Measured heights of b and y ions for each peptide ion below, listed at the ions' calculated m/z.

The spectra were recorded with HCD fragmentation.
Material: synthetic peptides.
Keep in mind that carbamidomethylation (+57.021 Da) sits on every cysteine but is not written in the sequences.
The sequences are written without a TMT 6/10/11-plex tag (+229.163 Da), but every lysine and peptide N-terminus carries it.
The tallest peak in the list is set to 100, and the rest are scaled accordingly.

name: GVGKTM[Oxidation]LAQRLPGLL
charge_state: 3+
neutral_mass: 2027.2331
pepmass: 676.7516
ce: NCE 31
mzs: [386.260, 399.260, 400.773, 451.297, 524.815, 581.357, 616.875]
intensities: [25, 100, 50, 50, 50, 50, 50]
assignment: ["b2", "y4", "b4^2", "b5^2", "b6^2", "b7^2", "b8^2"]

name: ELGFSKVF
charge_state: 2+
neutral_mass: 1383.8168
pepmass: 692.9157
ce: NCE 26
mzs: [359.213, 472.297, 529.318, 560.842, 610.376, 622.413, 676.387, 709.445, 763.419, 856.513, 913.534, 1026.619]
intensities: [32, 25, 10, 41, 100, 7, 18, 16, 6, 14, 37, 37]
assignment: ["b1", "b2", "b3", "b6^2", "b7^2", "y3", "b4", "y4", "b5", "y5", "y6", "y7"]

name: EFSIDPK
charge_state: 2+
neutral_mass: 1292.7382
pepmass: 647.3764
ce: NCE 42
mzs: [359.213, 376.276, 473.328, 506.281, 588.355, 593.313, 706.397, 788.472, 821.424, 935.540]
intensities: [59, 31, 100, 28, 3, 33, 5, 1, 23, 1]
assignment: ["b1", "y1", "y2", "b2", "y3", "b3", "b4", "y5", "b5", "y6"]

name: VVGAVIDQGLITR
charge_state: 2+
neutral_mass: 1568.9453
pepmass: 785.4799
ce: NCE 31
mzs: [175.119, 329.239, 428.307, 485.328, 556.366, 559.356, 655.434, 687.415, 768.518, 802.442, 883.545, 915.526, 1011.604, 1014.594, 1068.625, 1085.631, 1142.653, 1181.709, 1241.721, 1395.841]
intensities: [11, 29, 13, 6, 12, 4, 19, 100, 17, 22, 74, 10, 5, 5, 3, 4, 24, 5, 32, 3]
assignment: ["y1", "b1", "b2", "b3", "b4", "y5", "b5", "y6", "b6", "y7", "b7", "y8", "b8", "y9", "b9", "y10", "y11", "b10", "y12", "b12"]

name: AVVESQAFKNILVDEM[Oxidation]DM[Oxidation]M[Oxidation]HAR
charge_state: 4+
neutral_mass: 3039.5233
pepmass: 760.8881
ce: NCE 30
mzs: [175.119, 246.156, 301.207, 339.147, 383.215, 396.660, 400.276, 470.178, 499.344, 530.250, 534.699, 592.212, 628.387, 641.747, 677.286, 709.924, 715.419, 766.945, 792.313, 823.488, 843.477, 880.030, 914.514, 929.564, 939.348, 987.077, 1051.599, 1061.583, 1064.015, 1182.630, 1183.418, 1282.486, 1395.570]
intensities: [20, 16, 10, 9, 14, 5, 20, 4, 39, 8, 5, 6, 55, 6, 8, 33, 27, 100, 14, 77, 22, 63, 21, 31, 8, 36, 14, 7, 6, 5, 20, 18, 8]
assignment: ["y1", "y2", "b1", "y5^2", "y3", "y6^2", "b2", "y7^2", "b3", "y4", "y8^2", "y9^2", "b4", "y10^2", "y5", "b9^2", "b5", "b10^2", "y6", "b11^2", "b6", "b12^2", "b7", "b13^2", "y7", "b14^2", "b15^2", "b8", "y15^2", "b17^2", "y9", "y10", "y11"]

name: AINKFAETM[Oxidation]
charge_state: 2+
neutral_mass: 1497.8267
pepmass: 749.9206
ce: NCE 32
mzs: [166.053, 267.101, 301.207, 414.291, 443.300, 516.834, 528.334, 552.352, 616.874, 667.398, 885.592, 971.507, 1032.661, 1085.550, 1103.698, 1198.634, 1232.740, 1333.788]
intensities: [6, 7, 24, 16, 16, 25, 8, 48, 100, 59, 4, 2, 3, 4, 5, 4, 6, 2]
assignment: ["y1", "y2", "b1", "b2", "b4^2", "b5^2", "b3", "b6^2", "b7^2", "b8^2", "b4", "y6", "b5", "y7", "b6", "y8", "b7", "b8"]

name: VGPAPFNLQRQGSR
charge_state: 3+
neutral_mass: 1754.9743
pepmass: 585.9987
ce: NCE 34
mzs: [175.119, 262.151, 319.172, 329.239, 386.260, 422.741, 447.231, 479.762, 554.350, 601.823, 655.383, 685.868, 714.379, 719.412, 747.923, 791.439, 798.471, 912.514, 1025.598]
intensities: [24, 1, 6, 30, 25, 4, 12, 2, 100, 9, 8, 24, 98, 3, 4, 27, 8, 8, 2]
assignment: ["y1", "y2", "y3", "b1", "b2", "y7^2", "y4", "y8^2", "b4", "y10^2", "b10^2", "y12^2", "y13^2", "b11^2", "b12^2", "b13^2", "b6", "b7", "b8"]

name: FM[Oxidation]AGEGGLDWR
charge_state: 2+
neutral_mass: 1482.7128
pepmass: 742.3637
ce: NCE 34
mzs: [175.119, 361.198, 377.239, 524.274, 703.352, 781.375, 889.416, 960.453, 1123.529]
intensities: [8, 100, 8, 2, 4, 2, 2, 2, 7]
assignment: ["y1", "y2", "b1", "b2", "y6", "b5", "y8", "y9", "b9"]

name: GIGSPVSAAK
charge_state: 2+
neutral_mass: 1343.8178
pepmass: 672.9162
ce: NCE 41
mzs: [287.192, 376.276, 400.276, 447.313, 457.297, 518.350, 544.329, 605.382, 641.382, 704.450, 740.450, 801.503, 827.482, 888.535, 898.520, 945.557, 969.557, 1058.641]
intensities: [70, 58, 45, 47, 54, 34, 95, 80, 6, 12, 43, 100, 45, 17, 34, 44, 23, 11]
assignment: ["b1", "y1", "b2", "y2", "b3", "y3", "b4", "y4", "b5", "y5", "b6", "y6", "b7", "y7", "b8", "y8", "b9", "y9"]

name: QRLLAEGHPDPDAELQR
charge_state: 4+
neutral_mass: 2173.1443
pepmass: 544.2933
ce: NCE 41
mzs: [175.119, 257.669, 303.178, 314.211, 358.229, 370.753, 406.271, 414.714, 416.262, 449.584, 470.793, 499.303, 514.330, 545.304, 567.833, 616.341, 627.414, 673.873, 731.368, 740.498, 828.421, 940.578, 943.448, 997.599, 1040.501]
intensities: [66, 26, 14, 9, 20, 17, 20, 3, 43, 9, 69, 77, 9, 17, 14, 100, 6, 6, 54, 9, 86, 29, 6, 46, 3]
assignment: ["y1", "b2^2", "y2", "b3^2", "b1", "b4^2", "b5^2", "y7^2", "y3", "b10^3", "b6^2", "b7^2", "b2", "y4", "b8^2", "y5", "b3", "b10^2", "y6", "b4", "y7", "b6", "y8", "b7", "y9"]

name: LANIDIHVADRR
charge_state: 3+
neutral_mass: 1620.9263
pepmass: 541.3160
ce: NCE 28
mzs: [166.114, 175.119, 308.680, 331.220, 343.254, 377.209, 414.291, 433.751, 446.247, 491.265, 503.798, 517.284, 528.334, 553.332, 588.851, 604.828, 616.353, 640.347, 641.418, 646.364, 724.415, 753.411, 756.445, 866.495, 869.529, 1006.588, 1105.657, 1291.721]
intensities: [29, 33, 2, 25, 7, 17, 6, 81, 1, 2, 20, 8, 18, 6, 2, 1, 8, 6, 7, 19, 14, 3, 100, 2, 34, 3, 1, 7]
assignment: ["y2^2", "y1", "y5^2", "y2", "b1", "y6^2", "b2", "y7^2", "y3", "y8^2", "b7^2", "y4", "b3", "b8^2", "b9^2", "y10^2", "y5", "y11^2", "b4", "b10^2", "b11^2", "y6", "b5", "y7", "b6", "b7", "b8", "b10"]

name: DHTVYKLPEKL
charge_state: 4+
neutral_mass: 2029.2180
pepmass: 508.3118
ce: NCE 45
mzs: [132.102, 241.632, 292.156, 341.690, 345.197, 358.231, 401.569, 482.256, 489.360, 583.304, 593.402, 601.850, 618.402, 674.934, 682.372, 715.455, 724.468, 828.539, 845.435]
intensities: [9, 64, 56, 8, 100, 3, 5, 87, 51, 30, 9, 15, 32, 21, 14, 84, 5, 6, 5]
assignment: ["y1", "b2^2", "b3^2", "b4^2", "b1", "y4^2", "b6^3", "b2", "y2", "b3", "y6^2", "b6^2", "y3", "y7^2", "b4", "y4", "y8^2", "y5", "b5"]